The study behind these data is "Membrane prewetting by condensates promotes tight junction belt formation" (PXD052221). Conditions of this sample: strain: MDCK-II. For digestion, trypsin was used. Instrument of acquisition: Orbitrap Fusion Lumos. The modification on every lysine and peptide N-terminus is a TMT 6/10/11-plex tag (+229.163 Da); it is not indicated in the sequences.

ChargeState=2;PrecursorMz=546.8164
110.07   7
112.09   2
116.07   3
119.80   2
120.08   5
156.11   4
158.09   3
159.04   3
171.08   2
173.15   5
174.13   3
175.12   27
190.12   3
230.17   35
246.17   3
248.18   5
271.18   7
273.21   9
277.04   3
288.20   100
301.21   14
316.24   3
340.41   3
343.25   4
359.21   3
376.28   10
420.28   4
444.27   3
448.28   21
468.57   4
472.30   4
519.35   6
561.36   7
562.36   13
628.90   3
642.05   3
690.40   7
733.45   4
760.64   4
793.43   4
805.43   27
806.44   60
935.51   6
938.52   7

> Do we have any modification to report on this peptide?
No reportable modification.

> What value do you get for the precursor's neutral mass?
Subtract 1.00728 from the m/z and multiply the result by 2: 1091.618 Da.

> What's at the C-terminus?
Residue: arginine (R).

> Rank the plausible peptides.
AFLEDIR (98%)

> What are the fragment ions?
112.09 is imm R-NH3; 120.08 is imm F; 158.09 is y1-NH3+; 175.12 is y1+; 230.17 is intact tag; 271.18 is y2-NH3+; 273.21 is a1+; 288.20 is y2+; 301.21 is b1+; 420.28 is a2+; 448.28 is b2+; 561.36 is b3+; 690.40 is b4+; 805.43 is b5+

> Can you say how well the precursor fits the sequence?
A theoretical m/z of 546.8162 puts the error at +0.4 ppm.

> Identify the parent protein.
6-phosphogluconate dehydrogenase, decarboxylating (PGD, A0A8C0NZ22), residues 318 to 324.

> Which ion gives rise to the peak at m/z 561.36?
At m/z 561.36: b3+, corresponding to the first 3 residues (AFL), charge 1+.

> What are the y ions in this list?
y1 and y2.